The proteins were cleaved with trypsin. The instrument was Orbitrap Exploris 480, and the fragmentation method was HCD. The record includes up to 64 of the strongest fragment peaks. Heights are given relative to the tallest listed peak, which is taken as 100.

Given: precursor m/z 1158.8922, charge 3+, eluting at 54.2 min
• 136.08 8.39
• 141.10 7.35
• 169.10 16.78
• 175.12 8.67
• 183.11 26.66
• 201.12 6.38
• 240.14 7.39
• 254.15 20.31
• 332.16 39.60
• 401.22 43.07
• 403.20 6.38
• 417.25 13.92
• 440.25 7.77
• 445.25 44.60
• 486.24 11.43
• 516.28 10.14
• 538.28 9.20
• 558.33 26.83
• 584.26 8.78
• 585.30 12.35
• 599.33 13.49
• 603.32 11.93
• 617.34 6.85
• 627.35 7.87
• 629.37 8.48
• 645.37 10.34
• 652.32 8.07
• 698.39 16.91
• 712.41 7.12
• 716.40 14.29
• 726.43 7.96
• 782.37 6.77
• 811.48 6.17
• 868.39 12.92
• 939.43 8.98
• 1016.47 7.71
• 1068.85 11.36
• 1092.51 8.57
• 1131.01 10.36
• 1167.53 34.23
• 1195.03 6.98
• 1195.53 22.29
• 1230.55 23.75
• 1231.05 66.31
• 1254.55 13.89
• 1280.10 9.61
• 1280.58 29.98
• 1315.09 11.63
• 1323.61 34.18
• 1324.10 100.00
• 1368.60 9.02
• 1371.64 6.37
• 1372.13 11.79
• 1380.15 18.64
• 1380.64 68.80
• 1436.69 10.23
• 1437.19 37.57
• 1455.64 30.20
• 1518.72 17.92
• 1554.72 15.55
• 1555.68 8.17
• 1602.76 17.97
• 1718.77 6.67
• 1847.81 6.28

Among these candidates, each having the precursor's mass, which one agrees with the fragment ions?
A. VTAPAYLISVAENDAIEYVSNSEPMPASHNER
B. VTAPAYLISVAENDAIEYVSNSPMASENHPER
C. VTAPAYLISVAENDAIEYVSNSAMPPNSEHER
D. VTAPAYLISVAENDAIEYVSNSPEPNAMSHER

Pick B, VTAPAYLISVAENDAIEYVSNSPMASENHPER.

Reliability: 0.99
Marked peaks: 136.08 [immonium Y], 175.12 [y1], 183.11 [b2-18], 201.12 [b2], 240.14 [int. APA], 254.15 [b3-18], 332.16 [int. PAY], 401.22 [y3], 440.25 [b5], 445.25 [int. PAYL], 538.28 [y4], 558.33 [int. PAYLI], 584.26 [y10^2], 585.30 [b6-18], 603.32 [b6], 645.37 [int. PAYLIS], 652.32 [y5], 698.39 [b7-18], 716.40 [b7], 811.48 [b8-18], 868.39 [y7], 939.43 [y8], 1167.53 [y10], 1195.03 [y21^2], 1230.55 [y22^2], 1231.05 [y22^2 M+1], 1254.55 [y11], 1280.10 [y23^2], 1315.09 [y24-17^2], 1323.61 [y24^2], 1324.10 [y24^2 M+1], 1368.60 [y12], 1371.64 [y25-17^2], 1372.13 [y25-17^2 M+1], 1380.15 [y25^2], 1436.69 [y26^2], 1455.64 [y13], 1554.72 [y14]